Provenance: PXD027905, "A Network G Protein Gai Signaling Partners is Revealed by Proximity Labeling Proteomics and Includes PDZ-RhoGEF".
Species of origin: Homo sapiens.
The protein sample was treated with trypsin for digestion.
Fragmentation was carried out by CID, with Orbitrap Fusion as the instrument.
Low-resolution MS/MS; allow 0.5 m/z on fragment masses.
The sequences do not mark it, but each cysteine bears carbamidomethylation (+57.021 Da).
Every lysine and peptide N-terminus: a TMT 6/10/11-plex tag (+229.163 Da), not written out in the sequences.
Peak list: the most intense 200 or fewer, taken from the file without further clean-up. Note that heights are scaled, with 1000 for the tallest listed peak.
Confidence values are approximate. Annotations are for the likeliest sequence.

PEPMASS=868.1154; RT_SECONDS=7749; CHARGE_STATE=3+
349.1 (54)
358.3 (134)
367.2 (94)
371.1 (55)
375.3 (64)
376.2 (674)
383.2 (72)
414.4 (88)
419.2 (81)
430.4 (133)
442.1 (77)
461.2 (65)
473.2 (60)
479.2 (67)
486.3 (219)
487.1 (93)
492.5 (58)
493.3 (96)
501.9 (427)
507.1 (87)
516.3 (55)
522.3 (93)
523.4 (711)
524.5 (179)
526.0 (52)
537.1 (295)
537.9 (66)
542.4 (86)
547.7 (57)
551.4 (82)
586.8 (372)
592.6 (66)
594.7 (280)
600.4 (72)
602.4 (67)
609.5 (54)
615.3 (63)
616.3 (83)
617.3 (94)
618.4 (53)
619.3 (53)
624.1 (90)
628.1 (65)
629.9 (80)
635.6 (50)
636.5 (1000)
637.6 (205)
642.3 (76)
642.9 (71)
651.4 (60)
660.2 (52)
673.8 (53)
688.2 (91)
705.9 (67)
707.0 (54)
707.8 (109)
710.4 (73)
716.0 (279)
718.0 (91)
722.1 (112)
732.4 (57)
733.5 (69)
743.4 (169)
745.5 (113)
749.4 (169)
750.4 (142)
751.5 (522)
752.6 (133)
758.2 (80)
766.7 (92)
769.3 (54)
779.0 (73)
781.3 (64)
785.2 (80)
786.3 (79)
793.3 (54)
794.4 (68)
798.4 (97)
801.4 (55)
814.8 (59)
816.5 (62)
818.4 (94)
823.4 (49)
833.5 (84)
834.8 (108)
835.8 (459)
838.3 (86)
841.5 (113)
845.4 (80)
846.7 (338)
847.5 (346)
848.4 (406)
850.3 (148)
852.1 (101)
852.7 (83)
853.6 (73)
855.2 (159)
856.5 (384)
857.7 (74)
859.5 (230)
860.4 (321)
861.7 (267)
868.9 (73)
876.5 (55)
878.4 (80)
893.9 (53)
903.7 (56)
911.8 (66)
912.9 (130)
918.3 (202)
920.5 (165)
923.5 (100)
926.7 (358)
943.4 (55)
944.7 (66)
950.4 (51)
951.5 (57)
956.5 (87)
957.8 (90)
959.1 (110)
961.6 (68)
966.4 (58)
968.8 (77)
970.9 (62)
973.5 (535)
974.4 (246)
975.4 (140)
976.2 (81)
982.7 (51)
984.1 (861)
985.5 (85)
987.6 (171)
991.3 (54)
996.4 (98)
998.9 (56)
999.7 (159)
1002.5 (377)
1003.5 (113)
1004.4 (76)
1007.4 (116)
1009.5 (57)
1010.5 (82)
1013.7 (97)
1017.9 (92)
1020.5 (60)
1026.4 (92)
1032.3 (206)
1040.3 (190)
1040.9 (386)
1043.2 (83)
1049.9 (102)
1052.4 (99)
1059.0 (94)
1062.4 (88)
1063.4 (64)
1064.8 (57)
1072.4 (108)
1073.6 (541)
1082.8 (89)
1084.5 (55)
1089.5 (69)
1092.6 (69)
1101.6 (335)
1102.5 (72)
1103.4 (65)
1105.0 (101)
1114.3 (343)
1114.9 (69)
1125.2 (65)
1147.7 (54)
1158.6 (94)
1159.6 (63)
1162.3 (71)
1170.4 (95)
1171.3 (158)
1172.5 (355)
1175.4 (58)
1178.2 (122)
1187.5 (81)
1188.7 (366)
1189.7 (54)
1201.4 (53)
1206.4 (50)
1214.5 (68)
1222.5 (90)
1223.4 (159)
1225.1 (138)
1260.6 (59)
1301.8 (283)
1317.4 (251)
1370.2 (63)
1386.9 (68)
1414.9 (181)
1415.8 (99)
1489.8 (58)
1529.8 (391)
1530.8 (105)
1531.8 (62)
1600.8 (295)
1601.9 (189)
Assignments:
m/z 376.2: y1
m/z 523.4: y2
m/z 636.5: y3
m/z 751.5: y4
m/z 1002.5: y6
m/z 1073.6: y7
m/z 1188.7: y8
m/z 716.0: y10^2
m/z 1059.0: y16^2
m/z 486.3: b2
m/z 617.3: b3
m/z 860.4: b5
m/z 973.5: b6
m/z 1101.6: b7
m/z 1172.5: b8
m/z 1529.8: b11
m/z 1600.8: b12
m/z 926.7: b14^2
m/z 984.1: b15^2
m/z 1040.9: b16^2
m/z 1114.3: b17^2
m/z 733.5: y4-H2O
m/z 956.5: b6-NH3
m/z 1084.5: b7-NH3
m/z 358.3: b1 or y1-H2O
m/z 1301.8: y9 or b9
m/z 524.5: y2 M+1
m/z 637.6: y3 M+1
m/z 752.6: y4 M+1
m/z 974.4: b6 M+1
m/z 1003.5: y6 M+1
m/z 1102.5: b7 M+1
m/z 1189.7: y8 M+1
m/z 1530.8: b11 M+1
m/z 1601.9: b12 M+1
Hits:
  QQMQDIQAEIDAHNDIFK	99%
Calculated mass: 2601.3263 Da; Bond coverage: 13 of 17; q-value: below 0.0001; Protein: Utrophin (UTRN, P46939); Protein's organism: Homo sapiens; Observed mass: 2601.324 Da; Residues whose order the peaks leave open: Q1-Q2, Q4-D5, E9-I10, H13-N14